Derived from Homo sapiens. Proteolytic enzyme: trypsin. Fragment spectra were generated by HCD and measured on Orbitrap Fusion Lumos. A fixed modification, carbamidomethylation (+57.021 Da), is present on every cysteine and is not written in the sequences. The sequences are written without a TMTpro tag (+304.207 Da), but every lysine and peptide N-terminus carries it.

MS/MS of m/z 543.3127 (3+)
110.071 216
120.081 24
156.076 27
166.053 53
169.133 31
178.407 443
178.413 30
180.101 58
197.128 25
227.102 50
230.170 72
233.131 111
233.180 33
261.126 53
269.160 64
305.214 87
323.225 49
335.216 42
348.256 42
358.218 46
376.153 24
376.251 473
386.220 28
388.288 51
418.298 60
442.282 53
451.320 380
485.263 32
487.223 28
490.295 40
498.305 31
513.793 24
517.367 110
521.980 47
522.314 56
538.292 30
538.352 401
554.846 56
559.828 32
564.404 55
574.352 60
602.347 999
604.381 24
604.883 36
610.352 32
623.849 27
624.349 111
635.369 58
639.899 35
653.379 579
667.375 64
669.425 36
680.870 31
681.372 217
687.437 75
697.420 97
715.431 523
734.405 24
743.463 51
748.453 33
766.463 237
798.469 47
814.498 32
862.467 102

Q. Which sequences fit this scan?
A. APEIM[Oxidation]LN[Deamidated]SK
Certainty: 99%

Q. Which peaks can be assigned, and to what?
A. 451.320 = y1+, 538.352 = y2+, 653.379 = y3+, 766.463 = y4+, 513.793 = y6++, 376.251 = b1+, 602.347 = b3+, 715.431 = b4+, 862.467 = b5+, 635.369 = y3-H2O+, 748.453 = y4-H2O+, 697.420 = b4-H2O+, 798.469 = b5-CH4SO+, 348.256 = a1+, 574.352 = a3+, 687.437 = a4+, 521.980 = precursor-CH4SO+++, 227.102 = int PE, 233.131 = int IM[Oxidation]-CO, 261.126 = int IM[Oxidation], 376.153 = int M[Oxidation]LN[Deamidated], 487.223 = int PEIM[Oxidation], 305.214 = intact tag, 522.314 = precursor-CH4SO+++ isotope

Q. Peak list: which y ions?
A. y1, y2, y3, y4 and y6.

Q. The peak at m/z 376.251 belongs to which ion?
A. mz=376.251; ion=b1+; description=the first residue (A), charge 1+

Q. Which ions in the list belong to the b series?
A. b1, b3, b4 and b5.

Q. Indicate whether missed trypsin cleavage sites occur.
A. Count: 0.